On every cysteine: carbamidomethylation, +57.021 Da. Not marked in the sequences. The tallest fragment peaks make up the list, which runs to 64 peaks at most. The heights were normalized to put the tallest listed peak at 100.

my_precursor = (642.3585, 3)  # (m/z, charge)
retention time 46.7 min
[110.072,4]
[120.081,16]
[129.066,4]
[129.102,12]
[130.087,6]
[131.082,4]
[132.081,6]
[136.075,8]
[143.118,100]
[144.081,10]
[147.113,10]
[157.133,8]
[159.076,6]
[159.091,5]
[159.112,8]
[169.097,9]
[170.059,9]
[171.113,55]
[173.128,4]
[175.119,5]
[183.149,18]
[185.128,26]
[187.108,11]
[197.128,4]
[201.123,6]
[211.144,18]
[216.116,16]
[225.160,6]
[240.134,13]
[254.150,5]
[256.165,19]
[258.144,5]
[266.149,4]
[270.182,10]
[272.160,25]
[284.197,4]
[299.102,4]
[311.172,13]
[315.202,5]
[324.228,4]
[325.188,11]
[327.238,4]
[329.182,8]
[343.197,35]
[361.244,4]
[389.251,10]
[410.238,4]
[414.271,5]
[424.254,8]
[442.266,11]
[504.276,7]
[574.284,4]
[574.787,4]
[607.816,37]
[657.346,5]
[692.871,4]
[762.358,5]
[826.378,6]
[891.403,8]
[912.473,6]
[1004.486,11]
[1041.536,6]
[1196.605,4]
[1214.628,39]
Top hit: GIVSALAVPLLEEEN(+0.98)NKK [0.95]
Formula: C85H145N21O29
Theoretical neutral mass: 1924.0517 Da
Precursor mass error: +1.0 ppm
Share of listed intensity explained: 73%
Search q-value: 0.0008
Assigned peaks: 147.113 y(1), 389.251 y(3), 504.276 y(4), 762.358 y(6), 891.403 y(7), 1004.486 y(8), 1214.628 y(10), 607.816 y(10) 2+, 657.346 y(11) 2+, 692.871 y(12) 2+, 171.113 b(2), 270.182 b(3), 129.102 y(1)-H2O, 130.087 y(1)-NH3, 1196.605 y(10)-H2O, 410.238 b(5)-H2O, 143.118 a(2), 131.082 internal SA-CO, 157.133 internal AL-CO, 159.076 internal SA, 159.112 internal VS-CO, 169.097 internal VS-H2O, 183.149 internal PL-CO, 185.128 internal AL, 187.108 internal VS, 197.128 internal VP, 211.144 internal PL, 240.134 internal VSA-H2O, 254.150 internal SAL-H2O, 256.165 internal ALA, 258.144 internal VSA, 272.160 internal SAL, 284.197 internal LAV, 324.228 internal PLL, 343.197 internal SALA

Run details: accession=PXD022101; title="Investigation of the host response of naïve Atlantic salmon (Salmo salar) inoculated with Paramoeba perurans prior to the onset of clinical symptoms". Origin (species): Salmo salar. Conditions of this sample: material: blood serum. Digested with trypsin. Mass spectrometer: Q Exactive. Fragmentation method: HCD.